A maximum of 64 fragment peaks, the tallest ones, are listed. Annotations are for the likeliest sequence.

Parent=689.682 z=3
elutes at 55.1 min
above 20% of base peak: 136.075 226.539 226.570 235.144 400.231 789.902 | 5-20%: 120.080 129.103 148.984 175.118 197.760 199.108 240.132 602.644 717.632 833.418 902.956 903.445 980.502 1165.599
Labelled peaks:
175.118 y1 +R
400.231 y4 +PAG
833.418 y8
980.502 y9 +F
1165.599 y11 +GK
789.902 y15++
902.956 y17++ +PE
235.144 a2
120.080 imm(F)
136.075 imm(Y)
Call: YVPEGLDQGKFNGYVPAGR (90%)
Mods: none | Monoisotopic mass: 2066.0221 Da | Explained intensity: 47% | Bond coverage: 7 of 18 | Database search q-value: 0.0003 | Source protein: Fe2OG dioxygenase domain-containing protein (FOMPIDRAFT_1111223, S8FWI8) | Measured neutral mass: 2066.024 Da | Residues whose order the peaks leave open: Y1-V2, P3-E4, G5-Q8, G9-K10, N12-V15, P16-G18

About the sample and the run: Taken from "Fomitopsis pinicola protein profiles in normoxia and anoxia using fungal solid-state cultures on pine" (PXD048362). Sample origin: Fomitopsis pinicola. Peptides were produced with trypsin as the protease. Instrument of acquisition: Orbitrap Exploris 480.